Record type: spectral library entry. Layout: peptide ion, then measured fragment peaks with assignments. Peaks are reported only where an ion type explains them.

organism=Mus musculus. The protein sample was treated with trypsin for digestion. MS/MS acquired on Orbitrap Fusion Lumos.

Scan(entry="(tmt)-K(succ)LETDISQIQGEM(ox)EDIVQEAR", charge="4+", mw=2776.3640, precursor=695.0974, peak_list=[
    (101.071,729,"imm. Q"),
    (102.055,1666,"imm. E"),
    (175.118,1119,"y(1)"),
    (201.123,1129,"int(IS)"),
    (216.097,2878,"int(SQ)"),
    (217.081,1151,"int(TD)"),
    (229.118,522,"int(DI)"),
    (230.170,1719,"whole tag"),
    (242.149,710,"int(QI)"),
    (243.133,1099,"int(LE)"),
    (246.156,2549,"y(2)"),
    (259.074,551,"int(EM(ox)-H2O)"),
    (277.085,848,"int(EM(ox))"),
    (329.182,898,"int(ISQ)"),
    (334.106,535,"int(GEM(ox))"),
    (350.707,731,"b(3)(2+)"),
    (375.198,1884,"y(3)"),
    (392.112,768,"int(M(ox)ED)"),
    (392.226,688,"b(4)-H2O(2+)"),
    (430.286,1047,"a(1)"),
    (449.739,962,"b(5)-H2O(2+)"),
    (458.281,10000,"b(1)"),
    (486.230,632,"y(4)-NH3"),
    (503.256,5049,"y(4)"),
    (543.370,954,"a(2)"),
    (549.797,481,"b(7)-H2O(2+)"),
    (571.364,7964,"b(2)"),
    (602.325,5781,"y(5)"),
    (672.412,639,"a(3)"),
    (700.407,4993,"b(3)"),
    (701.816,912,"y(12)-H2O(2+)"),
    (715.409,2881,"y(6)"),
    (801.454,756,"b(4)"),
    (830.435,2976,"y(7)"),
    (898.471,970,"b(5)-H2O"),
    (916.481,9321,"b(5)"),
    (959.478,2208,"y(8)"),
    (1029.565,1128,"b(6)"),
    (1042.514,1178,"y(9)-CH4SO"),
    (1098.585,546,"b(7)-H2O"),
    (1106.512,826,"y(9)"),
    (1116.597,546,"b(7)"),
    (1228.578,2737,"y(11)-CH4SO"),
    (1244.654,1096,"b(8)"),
    (1292.575,2332,"y(11)"),
    (1356.634,874,"y(12)-CH4SO"),
    (1420.635,663,"y(12)")
])
Match probability: 0.90

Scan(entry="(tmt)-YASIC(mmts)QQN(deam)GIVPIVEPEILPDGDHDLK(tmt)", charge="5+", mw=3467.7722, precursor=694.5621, peak_list=[
    (101.071,909,"imm. Q"),
    (102.055,1047,"imm. E"),
    (183.149,4402,"int(PI-CO)"),
    (197.128,772,"int(VP)"),
    (199.108,2578,"int(EP-CO)"),
    (211.144,4316,"int(PI)"),
    (227.102,6543,"int(EP)"),
    (229.118,825,"int(VE)"),
    (230.170,1538,"whole tag"),
    (278.063,1443,"int(C(mmts)Q)"),
    (286.140,1361,"int(N(deam)GI)"),
    (310.212,2222,"int(IVP)"),
    (340.187,5610,"int(PEI)"),
    (371.226,1025,"y(4)(2+)"),
    (376.276,2971,"y(1)"),
    (385.135,978,"int(PDGD)"),
    (393.233,825,"b(1)"),
    (439.255,2032,"int(PIVE)"),
    (453.271,1218,"int(PEIL)"),
    (457.251,1953,"y(6)(2+)"),
    (464.271,1295,"b(2)"),
    (489.360,3657,"y(2)"),
    (514.764,915,"y(7)(2+)"),
    (526.617,1019,"y(12)(3+)"),
    (526.952,1218,"y(12)(3+)+i"),
    (533.292,1361,"b(3)-H2O"),
    (551.302,5820,"b(3)"),
    (554.285,1022,"y(8)-H2O(2+)"),
    (563.290,10000,"y(8)(2+)"),
    (604.386,2146,"y(3)"),
    (619.832,3247,"y(9)(2+)"),
    (636.391,1097,"a(4)"),
    (637.221,908,"int(PDGDHD)"),
    (646.376,1682,"b(4)-H2O"),
    (664.386,9541,"b(4)"),
    (676.374,1159,"y(10)(2+)"),
    (740.894,729,"y(11)(2+)"),
    (741.446,2612,"y(4)"),
    (789.422,2407,"y(12)(2+)"),
    (789.923,3101,"y(12)(2+)+i"),
    (813.383,4321,"b(5)"),
    (913.493,1700,"y(6)"),
    (941.441,2913,"b(6)"),
    (1028.520,792,"y(7)"),
    (1069.499,1519,"b(7)"),
    (1125.572,8213,"y(8)"),
    (1224.520,704,"b(9)-NH3"),
    (1238.656,963,"y(9)"),
    (1241.547,2086,"b(9)"),
    (1354.630,977,"b(10)"),
    (1453.699,999,"b(11)"),
    (1454.703,1047,"b(11)+i")
])
Match probability: 0.95

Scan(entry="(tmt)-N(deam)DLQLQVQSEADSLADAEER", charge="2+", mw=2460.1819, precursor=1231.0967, peak_list=[
    (158.092,356,"y(1)-NH3"),
    (175.119,3316,"y(1)"),
    (201.087,294,"int(EA)"),
    (230.170,3997,"whole tag"),
    (242.150,312,"int(LQ)"),
    (287.135,545,"y(2)-NH3"),
    (304.161,4041,"y(2)"),
    (345.197,10000,"b(1)"),
    (433.204,382,"y(3)"),
    (460.223,5694,"b(2)"),
    (504.240,9237,"y(4)"),
    (545.312,802,"a(3)"),
    (573.307,2028,"b(3)"),
    (602.242,325,"y(5)-NH3"),
    (619.267,803,"y(5)"),
    (673.371,1754,"a(4)"),
    (690.305,809,"y(6)"),
    (701.366,5723,"b(4)"),
    (786.455,1278,"a(5)"),
    (803.388,532,"y(7)"),
    (814.450,2763,"b(5)"),
    (872.410,394,"y(8)-H2O"),
    (890.419,6770,"y(8)"),
    (914.512,877,"a(6)"),
    (942.507,4197,"b(6)"),
    (988.428,341,"y(9)-NH3"),
    (1005.446,327,"y(9)"),
    (1013.582,485,"a(7)"),
    (1041.575,1852,"b(7)"),
    (1076.482,1365,"y(10)"),
    (1169.632,1171,"b(8)"),
    (1205.524,505,"y(11)"),
    (1222.591,1037,"precursor-NH3(2+)"),
    (1223.084,1866,"precursor-NH3(2+)+i"),
    (1256.665,302,"b(9)"),
    (1292.557,1301,"y(12)"),
    (1293.560,1515,"y(12)+i"),
    (1402.606,306,"y(13)-H2O"),
    (1403.595,1070,"y(13)-NH3"),
    (1420.617,825,"y(13)"),
    (1421.617,1106,"y(13)+i"),
    (1519.684,1093,"y(14)"),
    (1520.685,1341,"y(14)+i"),
    (1571.769,667,"b(12)"),
    (1572.775,869,"b(12)+i"),
    (1630.725,515,"y(15)-NH3"),
    (1647.739,486,"y(15)"),
    (1760.825,487,"y(16)")
])
Match probability: 0.99